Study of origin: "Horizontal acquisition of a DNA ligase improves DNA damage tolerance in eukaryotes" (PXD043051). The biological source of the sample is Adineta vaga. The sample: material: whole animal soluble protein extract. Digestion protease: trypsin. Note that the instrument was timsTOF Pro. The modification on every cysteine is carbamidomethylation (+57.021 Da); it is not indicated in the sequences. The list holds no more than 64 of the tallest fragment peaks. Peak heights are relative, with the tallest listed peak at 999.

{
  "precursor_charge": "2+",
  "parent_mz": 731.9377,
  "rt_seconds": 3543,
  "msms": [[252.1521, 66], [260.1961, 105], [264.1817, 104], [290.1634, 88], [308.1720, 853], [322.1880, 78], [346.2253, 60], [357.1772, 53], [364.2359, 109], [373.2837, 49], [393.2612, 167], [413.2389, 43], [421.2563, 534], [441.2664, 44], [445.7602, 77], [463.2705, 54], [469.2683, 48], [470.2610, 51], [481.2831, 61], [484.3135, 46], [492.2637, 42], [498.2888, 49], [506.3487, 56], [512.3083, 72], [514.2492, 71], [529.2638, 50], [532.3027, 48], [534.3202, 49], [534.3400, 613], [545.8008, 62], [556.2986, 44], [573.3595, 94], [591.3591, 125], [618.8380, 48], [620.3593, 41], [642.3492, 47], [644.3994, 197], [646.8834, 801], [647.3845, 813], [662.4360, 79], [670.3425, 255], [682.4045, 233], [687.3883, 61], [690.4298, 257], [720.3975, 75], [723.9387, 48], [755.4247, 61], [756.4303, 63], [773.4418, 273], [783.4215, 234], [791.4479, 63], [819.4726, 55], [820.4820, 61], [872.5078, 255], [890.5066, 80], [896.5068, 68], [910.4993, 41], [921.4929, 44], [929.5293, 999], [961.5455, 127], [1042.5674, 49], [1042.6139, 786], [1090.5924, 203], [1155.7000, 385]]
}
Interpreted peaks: 260.20: y2 | 290.16: b3-H2O | 308.17: b3 | 322.19: int(AHL) | 364.24: int(HLL) | 373.28: y3 | 393.26: a4 | 413.24: int(LGIE) | 421.26: b4 | 506.35: a5 | 534.34: b5 | 545.80: b11++ | 573.36: b6-H2O | 591.36: b6 | 646.88: y12++ | 647.38: y12++ isotope | 682.40: y13++ | 872.51: y8 | 929.53: y9 | 1042.61: y10 | 1090.59: b11 | 1155.70: y11
Putative IDs:
1) VAHLLGIEAADLIK - 0.99
PTMs: none
Chemical formula: C67H115N17O19
Calculated monoisotopic mass: 1461.8555 Da
Error: +3.6 ppm
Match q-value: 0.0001
Precursor neutral mass: 1461.861 Da
Residues whose order the peaks leave open: I7-D11, I13-K14